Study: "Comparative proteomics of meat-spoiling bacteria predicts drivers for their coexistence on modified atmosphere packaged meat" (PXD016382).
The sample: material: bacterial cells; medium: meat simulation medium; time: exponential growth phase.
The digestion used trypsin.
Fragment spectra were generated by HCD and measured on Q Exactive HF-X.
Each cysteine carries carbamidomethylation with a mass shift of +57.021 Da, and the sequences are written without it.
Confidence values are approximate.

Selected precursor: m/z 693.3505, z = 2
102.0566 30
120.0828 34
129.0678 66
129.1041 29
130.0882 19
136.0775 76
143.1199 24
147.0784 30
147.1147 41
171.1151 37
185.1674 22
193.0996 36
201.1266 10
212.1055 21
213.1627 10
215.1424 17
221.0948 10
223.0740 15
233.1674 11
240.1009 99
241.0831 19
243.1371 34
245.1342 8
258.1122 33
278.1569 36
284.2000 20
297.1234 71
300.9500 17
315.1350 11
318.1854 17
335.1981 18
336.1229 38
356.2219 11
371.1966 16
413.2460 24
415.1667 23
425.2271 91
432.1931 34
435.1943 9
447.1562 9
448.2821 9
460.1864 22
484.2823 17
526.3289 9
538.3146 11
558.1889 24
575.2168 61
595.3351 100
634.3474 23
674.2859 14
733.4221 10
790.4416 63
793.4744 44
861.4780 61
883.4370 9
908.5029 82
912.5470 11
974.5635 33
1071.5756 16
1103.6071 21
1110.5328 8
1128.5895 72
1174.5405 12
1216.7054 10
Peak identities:
147.1147,y1 +K
278.1569,y2 +M
425.2271,y3 +F
538.3146,y4 +I
595.3351,y5 +G
793.4744,y7 +VV
908.5029,y8 +D
1071.5756,y9 +Y
1128.5895,y10 +G
258.1122,b2 +EQ
315.1350,b3 +G
129.1041,y1-18
130.0882,y1-17
240.1009,b2-18
241.0831,b2-17
297.1234,b3-18
460.1864,b4-18
575.2168,b5-18
674.2859,b6-18
102.0566,a1
193.0996,int. GY-28
221.0948,int. GY
318.1854,int. GIF
336.1229,int. GYD
371.1966,int. DVVG
435.1943,int. GYDV
120.0828,Imm-F
136.0775,Imm-Y
Proposed peptides:
  EQGYDVVGIFMK - 99%
Modifications: none | Chemical formula: C63H96N14O19S | Precursor error: +12.1 ppm | Intensity explained: 59% | Backbone bonds with an ion: 9 of 11 | Neutral mass: 1384.686 Da | Residues whose order the peaks leave open: E1-Q2
Another precursor seems to contribute: AVLELAGVADITSK (2+, m/z 693.91): b2 171.1151, b3 284.2000, y3 335.1981, b4 413.2460, y4 448.2821, b5 526.3289, y6 634.3474, y7 733.4221, y8 790.4416, y9 861.4780, y10 974.5635, y11 1103.6071